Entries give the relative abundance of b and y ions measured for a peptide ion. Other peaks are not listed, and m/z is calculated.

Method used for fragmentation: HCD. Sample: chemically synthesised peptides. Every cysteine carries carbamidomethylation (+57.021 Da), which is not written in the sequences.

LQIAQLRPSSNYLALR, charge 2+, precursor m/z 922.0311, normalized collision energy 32
175.119 -> 100 [y1]
242.150 -> 92 [b2]
355.234 -> 23 [b3]
426.271 -> 15 [b4]
554.330 -> 12 [b5]
686.373 -> 26 [b12++]
823.515 -> 33 [b7]
1020.547 -> 94 [y9]
1208.675 -> 8 [b11]
1484.822 -> 11 [b13]
1555.859 -> 12 [b14]
1668.943 -> 28 [b15]

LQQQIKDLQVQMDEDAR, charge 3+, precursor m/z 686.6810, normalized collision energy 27
175.119 -> 6 [y1]
242.150 -> 68 [b2]
246.156 -> 53 [y2]
361.183 -> 7 [y3]
368.650 -> 2 [y6++]
370.208 -> 16 [b3]
427.740 -> 10 [b7++]
432.679 -> 7 [y7++]
482.214 -> 7 [y8++]
484.282 -> 9 [b8++]
490.226 -> 19 [y4]
498.267 -> 12 [b4]
548.311 -> 25 [b9++]
597.846 -> 8 [b10++]
605.253 -> 50 [y5]
611.351 -> 24 [b5]
661.875 -> 5 [b11++]
724.346 -> 27 [y12++]
727.395 -> 4 [b12++]
736.293 -> 100 [y6]
780.888 -> 16 [y13++]
784.909 -> 2 [b13++]
844.917 -> 16 [y14++]
854.473 -> 21 [b7]
864.352 -> 99 [y7]
908.947 -> 62 [y15++]
963.420 -> 63 [y8]
967.557 -> 17 [b8]
972.976 -> 3 [y16++]
1091.479 -> 12 [y9]
1095.616 -> 27 [b9]
1194.684 -> 11 [b10]
1204.563 -> 7 [y10]
1319.590 -> 7 [y11]
1447.685 -> 5 [y12]
1560.769 -> 3 [y13]

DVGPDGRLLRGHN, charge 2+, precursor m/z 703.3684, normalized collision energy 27
133.061 -> 6 [y1]
327.141 -> 2 [y3]
461.770 -> 51 [y8++]
484.204 -> 1 [b5]
540.301 -> 3 [b10++]
568.812 -> 2 [b11++]
596.321 -> 6 [y11++]
596.326 -> 6 [y5]
637.342 -> 86 [b12++]
645.855 -> 100 [y12++]
709.410 -> 2 [y6]

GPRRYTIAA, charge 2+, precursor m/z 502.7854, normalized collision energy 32
155.081 -> 3 [b2]
161.092 -> 100 [y2]
234.146 -> 16 [b4++]
274.176 -> 7 [y3]
311.183 -> 7 [b3]
315.677 -> 10 [b5++]
366.201 -> 35 [b6++]
422.743 -> 32 [b7++]
425.748 -> 5 [y7++]
458.262 -> 79 [b8++]
474.275 -> 15 [y8++]
630.347 -> 2 [b5]
694.388 -> 15 [y6]
844.479 -> 3 [b7]

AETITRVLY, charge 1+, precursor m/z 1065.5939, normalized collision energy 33
201.087 -> 9 [b2]
295.165 -> 3 [y2]
302.135 -> 38 [b3]
415.219 -> 15 [b4]
516.266 -> 16 [b5]
550.335 -> 12 [y4]
651.382 -> 11 [y5]
672.367 -> 75 [b6]
764.466 -> 8 [y6]
771.436 -> 30 [b7]
865.514 -> 100 [y7]
884.520 -> 53 [b8]

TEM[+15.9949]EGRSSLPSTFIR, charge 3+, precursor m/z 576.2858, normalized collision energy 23
175.119 -> 3 [y1]
231.098 -> 23 [b2]
360.653 -> 5 [b6++]
360.706 -> 97 [y6++]
417.248 -> 2 [y7++]
435.271 -> 2 [y3]
447.685 -> 12 [b8++]
504.227 -> 28 [b9++]
536.319 -> 4 [y4]
552.753 -> 3 [b10++]
610.841 -> 10 [y11++]
623.351 -> 14 [y5]
675.362 -> 20 [y12++]
720.404 -> 100 [y6]
748.880 -> 83 [y13++]
813.401 -> 4 [y14++]
894.362 -> 15 [b8]
1007.446 -> 40 [b9]

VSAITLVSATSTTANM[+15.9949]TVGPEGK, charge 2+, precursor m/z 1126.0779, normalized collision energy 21
204.134 -> 11 [y2]
371.229 -> 4 [b4]
430.230 -> 18 [y4]
472.277 -> 7 [b5]
487.251 -> 100 [y5]
585.361 -> 19 [b6]
586.320 -> 10 [y6]
684.429 -> 32 [b7]
687.367 -> 12 [y7]
771.461 -> 6 [b8]
834.403 -> 8 [y8]
842.498 -> 9 [b9]
940.967 -> 4 [y19++]
943.546 -> 14 [b10]
948.445 -> 24 [y9]
1019.483 -> 25 [y10]
1120.530 -> 26 [y11]
1131.626 -> 3 [b12]
1221.578 -> 23 [y12]
1303.710 -> 3 [b14]
1308.610 -> 33 [y13]
1409.658 -> 44 [y14]
1417.753 -> 5 [b15]
1480.695 -> 22 [y15]
1567.727 -> 47 [y16]
1665.836 -> 4 [b17]
1666.795 -> 17 [y17]
1764.905 -> 17 [b18]
1779.879 -> 3 [y18]
1821.926 -> 6 [b19]

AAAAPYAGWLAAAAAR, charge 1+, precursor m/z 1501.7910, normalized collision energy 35
143.081 -> 9 [b2]
175.119 -> 100 [y1]
214.119 -> 29 [b3]
246.156 -> 15 [y2]
285.156 -> 31 [b4]
317.193 -> 21 [y3]
382.208 -> 13 [b5]
388.230 -> 32 [y4]
459.267 -> 29 [y5]
530.305 -> 35 [y6]
545.272 -> 43 [b6]
616.309 -> 33 [b7]
643.389 -> 18 [y7]
673.330 -> 38 [b8]
829.468 -> 13 [y8]
859.410 -> 57 [b9]
886.489 -> 23 [y9]
957.526 -> 21 [y10]
972.494 -> 83 [b10]
1043.531 -> 52 [b11]
1114.568 -> 28 [b12]
1120.590 -> 5 [y11]
1185.605 -> 18 [b13]
1217.643 -> 45 [y12]
1256.642 -> 9 [b14]
1288.680 -> 18 [y13]
1327.679 -> 9 [b15]
1359.717 -> 12 [y14]

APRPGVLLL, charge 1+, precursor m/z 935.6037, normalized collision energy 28
325.198 -> 100 [b3]
611.413 -> 65 [y6]
691.425 -> 20 [b7]
767.514 -> 67 [y7]
804.509 -> 51 [b8]